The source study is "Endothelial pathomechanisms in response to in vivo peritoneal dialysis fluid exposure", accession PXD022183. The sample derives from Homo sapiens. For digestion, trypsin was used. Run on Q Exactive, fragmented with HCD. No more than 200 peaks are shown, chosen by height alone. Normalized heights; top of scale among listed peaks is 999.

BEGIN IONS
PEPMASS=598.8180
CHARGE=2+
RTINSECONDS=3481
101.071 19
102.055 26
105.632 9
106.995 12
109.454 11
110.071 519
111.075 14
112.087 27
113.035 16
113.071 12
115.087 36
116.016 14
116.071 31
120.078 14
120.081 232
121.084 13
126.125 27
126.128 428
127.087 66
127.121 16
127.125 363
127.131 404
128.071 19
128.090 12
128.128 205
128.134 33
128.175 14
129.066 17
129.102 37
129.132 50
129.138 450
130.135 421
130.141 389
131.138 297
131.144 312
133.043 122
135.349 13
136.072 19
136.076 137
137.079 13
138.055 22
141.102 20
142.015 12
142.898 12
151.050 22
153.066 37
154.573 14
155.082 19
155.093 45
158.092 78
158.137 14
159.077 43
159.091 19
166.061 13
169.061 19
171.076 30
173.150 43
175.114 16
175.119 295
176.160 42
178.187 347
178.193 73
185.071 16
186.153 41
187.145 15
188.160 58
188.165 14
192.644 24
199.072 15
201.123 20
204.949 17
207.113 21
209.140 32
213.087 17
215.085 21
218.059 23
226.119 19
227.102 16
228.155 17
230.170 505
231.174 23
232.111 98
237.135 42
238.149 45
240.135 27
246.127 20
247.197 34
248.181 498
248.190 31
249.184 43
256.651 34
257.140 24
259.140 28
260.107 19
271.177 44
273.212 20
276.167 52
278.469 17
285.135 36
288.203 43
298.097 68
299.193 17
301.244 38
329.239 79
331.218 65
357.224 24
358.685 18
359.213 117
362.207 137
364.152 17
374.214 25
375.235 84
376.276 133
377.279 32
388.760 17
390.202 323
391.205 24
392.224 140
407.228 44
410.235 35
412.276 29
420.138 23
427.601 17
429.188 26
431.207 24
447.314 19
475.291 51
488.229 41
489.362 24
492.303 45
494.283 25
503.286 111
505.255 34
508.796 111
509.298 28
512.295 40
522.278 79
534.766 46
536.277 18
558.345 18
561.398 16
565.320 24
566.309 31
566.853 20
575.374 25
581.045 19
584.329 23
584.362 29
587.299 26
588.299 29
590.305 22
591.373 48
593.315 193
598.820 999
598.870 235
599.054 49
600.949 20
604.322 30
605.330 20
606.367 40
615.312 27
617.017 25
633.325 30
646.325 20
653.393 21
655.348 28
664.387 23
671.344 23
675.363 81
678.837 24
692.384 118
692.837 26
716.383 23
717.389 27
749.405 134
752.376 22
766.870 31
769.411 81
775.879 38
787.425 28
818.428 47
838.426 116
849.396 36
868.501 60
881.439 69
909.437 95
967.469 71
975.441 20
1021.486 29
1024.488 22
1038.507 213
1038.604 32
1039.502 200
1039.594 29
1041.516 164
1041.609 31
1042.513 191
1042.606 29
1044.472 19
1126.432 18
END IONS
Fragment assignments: y1 175.119, y2 288.203, y4 505.255, y5 604.322, y6 675.363, y7 838.426, b1 359.213, b2 522.278, b3 593.315, b4 692.384, b5 749.405, b6 909.437, y1-NH3 158.092, y2-NH3 271.177, y3-NH3 431.207, y4-NH3 488.229, y5-NH3 587.299, a1 331.218, a2 494.283, a3 565.320, a4 664.387, a6 881.439, prec-NH3++ 590.305, prec++ 598.820, immonium E 102.055, immonium R-NH3 112.087, immonium C(cam) 133.043, immonium Y 136.076, tag ion 230.170, tag reporter 126.125, tag reporter 126.128, tag reporter 127.121, tag reporter 127.125, tag reporter 127.131, tag reporter 128.128, tag reporter 128.134, tag reporter 129.132, tag reporter 129.138, tag reporter 130.135, tag reporter 130.141, tag reporter 131.138, tag reporter 131.144, immonium Y iso1 137.079, tag ion iso1 231.174, y5 iso1 605.330
Matches:
1) [TMT6plex]-EYAVGC[Carbamidomethyl]LR: 0.99
Molecular formula: C49[13C]4H86N13[15N]O15S; Explained intensity: 48%; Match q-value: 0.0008; Neutral mass: 1195.621 Da; Residues whose order the peaks leave open: none